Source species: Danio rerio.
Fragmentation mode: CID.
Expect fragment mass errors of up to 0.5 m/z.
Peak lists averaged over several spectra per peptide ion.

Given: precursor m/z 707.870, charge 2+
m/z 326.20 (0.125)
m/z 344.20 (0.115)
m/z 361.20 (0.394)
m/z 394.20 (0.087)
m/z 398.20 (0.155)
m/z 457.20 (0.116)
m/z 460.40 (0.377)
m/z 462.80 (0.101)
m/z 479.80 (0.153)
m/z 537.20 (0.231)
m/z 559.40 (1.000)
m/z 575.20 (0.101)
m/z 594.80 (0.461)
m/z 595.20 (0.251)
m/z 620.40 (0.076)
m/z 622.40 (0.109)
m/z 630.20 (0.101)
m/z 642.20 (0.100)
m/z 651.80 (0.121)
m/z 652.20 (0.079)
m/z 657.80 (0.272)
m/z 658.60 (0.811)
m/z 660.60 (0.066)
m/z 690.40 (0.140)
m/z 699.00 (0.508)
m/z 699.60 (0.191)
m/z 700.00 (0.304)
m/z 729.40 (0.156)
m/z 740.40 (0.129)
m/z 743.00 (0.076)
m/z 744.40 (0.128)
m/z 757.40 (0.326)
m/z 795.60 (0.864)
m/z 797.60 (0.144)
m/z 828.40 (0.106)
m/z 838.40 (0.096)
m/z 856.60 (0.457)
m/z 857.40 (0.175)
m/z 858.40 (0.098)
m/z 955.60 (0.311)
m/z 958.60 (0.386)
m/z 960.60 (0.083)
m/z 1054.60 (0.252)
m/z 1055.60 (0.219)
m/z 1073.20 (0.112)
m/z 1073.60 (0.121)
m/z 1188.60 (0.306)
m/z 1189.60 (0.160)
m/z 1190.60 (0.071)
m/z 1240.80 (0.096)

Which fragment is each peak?
ion	m/z
y3-NH3	344.20
y3	361.20
b4	457.20
y4	460.40
y8++	479.80
y5	559.40
y10++	594.80
b5	620.40
y6	658.60
p-H2O++	699.00
a6	729.40
b6	757.40
y7	795.60
b7-H2O	838.40
b7	856.60
b7 13C	857.40
b8	955.60
y8	958.60
b9	1054.60
y9	1073.60
y10	1188.60
y10 13C	1189.60
b11	1240.80

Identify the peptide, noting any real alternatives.
LLDDYHVVVGER
Assignment confidence: secure, 99%
Next best: n/a

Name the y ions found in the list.
y3, y4, y5, y6, y7, y8, y9 and y10.

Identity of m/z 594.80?
The identity of the m/z 594.80 peak is y10++: the last 10 residues (DDYHVVVGER), charge 2+.

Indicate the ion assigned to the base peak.
m/z 559.40 is y5: the last 5 residues (VVGER), charge 1+.